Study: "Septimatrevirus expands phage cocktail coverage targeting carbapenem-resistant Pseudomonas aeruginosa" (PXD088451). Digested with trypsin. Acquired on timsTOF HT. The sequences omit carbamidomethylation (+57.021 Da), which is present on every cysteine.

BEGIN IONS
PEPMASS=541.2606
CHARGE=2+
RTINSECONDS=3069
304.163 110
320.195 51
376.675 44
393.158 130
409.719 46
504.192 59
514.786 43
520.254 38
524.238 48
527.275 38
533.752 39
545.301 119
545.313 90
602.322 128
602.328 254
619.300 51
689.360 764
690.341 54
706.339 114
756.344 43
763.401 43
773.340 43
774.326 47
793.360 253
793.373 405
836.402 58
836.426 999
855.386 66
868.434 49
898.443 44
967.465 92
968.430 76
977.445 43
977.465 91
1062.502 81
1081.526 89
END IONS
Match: NMFSGGALER (confident)
Elemental formula: C45H72N14O15S; Bond coverage: 6 of 9; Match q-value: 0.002; Precursor neutral mass: 1080.507 Da
Peak assignments: 304.163 -> y2 | 393.158 -> b3 | 409.719 -> y8-H2O^2+ | 545.301 -> y5 | 602.328 -> y6 | 689.360 -> y7 | 836.426 -> y8 | 967.465 -> y9